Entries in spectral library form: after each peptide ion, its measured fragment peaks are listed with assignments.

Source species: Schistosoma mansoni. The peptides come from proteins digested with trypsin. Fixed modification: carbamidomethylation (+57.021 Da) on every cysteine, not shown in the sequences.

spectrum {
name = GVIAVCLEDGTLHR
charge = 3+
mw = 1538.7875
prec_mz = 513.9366
mass/charge  intensity  label
1199.58  49  y10
1100.51  603  y9
1083.49  22  y9-NH3
944.41  20
940.48  727  y8
827.40  999  y7
809.39  173  y7-H2O
784.47  57
784.39  24
762.44  83
761.44  35
698.36  519  y6
681.34  15  y6-NH3
630.39  41
583.33  699  y5
552.39  12
526.31  48  y4
518.19  21  CLED internal
490.29  12
444.23  20  IAVC internal
442.28  18
425.26  72  y3
403.16  63  CLE internal
373.19  30  VCL internal
367.30  15
353.22  22
341.22  44  b4
331.14  179  AVC internal
313.26  175
313.22  15  a4
312.18  91  y2
284.20  22  VIA internal
282.18  14
274.12  118  CL internal
270.18  120  b3
260.11  127  VC internal
252.15  13
246.13  345  CL-CO internal
243.08  62
240.13  24
239.17  13
237.12  100
232.11  43  VC-CO internal
229.10  44
225.16  36
217.14  51
215.14  14  TL internal
200.25  15
198.20  22
198.19  73
198.17  13
185.13  186  IA internal
175.12  215  y1
171.11  85  AV internal
157.10  162  b2
155.12  21
143.12  214  AV-CO internal
136.08  24
133.04  243  imm. C(cam)
129.10  731  a2
117.10  82
116.02  15
112.64  17
110.07  18  imm. H
}
Chance of being right: 99%

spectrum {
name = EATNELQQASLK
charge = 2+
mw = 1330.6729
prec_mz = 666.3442
mass/charge  intensity  label
1131.59  172  y10
1030.55  338  y9
1013.53  93  y9-NH3
916.51  537  y8
898.50  179  y8-H2O
797.45  30
787.47  999  y7
769.46  34  y7-H2O
674.38  640  y6
657.36  486  y6-NH3
656.37  155  y6-H2O
595.27  83
577.26  55
546.32  398  y5
545.22  48  b5
529.30  220  y5-NH3
528.32  113  y5-H2O
527.21  360  b5-H2O
513.24  56
510.27  29
510.18  71
509.20  70
492.17  60
418.27  385  y4
413.20  97
399.15  59  b4-NH3
398.17  119  b4-H2O
395.19  45
381.14  60
380.16  172
370.21  55  LQQ internal
357.18  51  NEL internal
353.18  43
353.15  50
352.16  30
347.23  353  y3
345.14  114  TNE internal
335.14  147
328.11  99
284.12  142  b3-H2O
269.13  43
266.11  72
260.20  125  y2
256.13  38
244.09  144  NE internal
242.15  41  LQ internal
240.10  48
238.12  45
226.08  46  NE-H2O internal
216.10  265  TN internal
201.09  187  b2
199.07  70
198.55  86
198.09  77  TN-H2O internal
183.08  206  b2-H2O
173.13  38
173.09  298  a2
155.08  160
147.11  331  y1
130.09  120  y1-NH3
129.10  185  y1-H2O
129.07  41
102.06  126  a1
101.07  54  imm. Q
}
Chance of being right: 99%

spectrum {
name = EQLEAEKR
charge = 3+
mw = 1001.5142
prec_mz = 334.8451
mass/charge  intensity  label
856.45  193  y7-NH3
838.43  60
745.42  63  y6
642.32  28
632.34  345  y5
614.33  721  y5-H2O
596.31  46
503.29  578  y4
432.26  175  y3
414.24  34  y3-H2O
369.22  26
355.21  21
354.16  41  b3-NH3
337.21  21
308.16  62
303.21  377  y2
286.19  34  y2-NH3
244.16  23
243.13  45  LE internal
241.07  36
240.13  42
240.10  88  b2-H2O
234.14  36
231.13  25
225.12  61  LE-H2O internal
225.08  40
223.06  541
215.14  118  LE-CO internal
212.10  60
207.63  52  y3-H2O++
201.09  38  EA internal
197.13  255
196.14  24
195.08  53
183.08  30  EA-H2O internal
175.12  329  y1
173.09  47  EA-CO internal
167.08  28
167.06  95
158.09  21  y1-NH3
157.13  29
155.08  72
149.04  21
149.02  233
147.11  48
143.60  20  y2-NH3++
143.15  73
133.03  37
130.09  36
129.10  198
129.07  291
129.03  22
124.01  64
120.08  49
115.01  73
112.09  32  imm. R-NH3
110.07  79
102.06  409  a1
101.07  30  imm. Q
86.10  755  imm. L/I
84.08  153  imm. K-NH3
84.04  999  imm. E-H2O
74.06  22
70.07  93
}
Chance of being right: 99%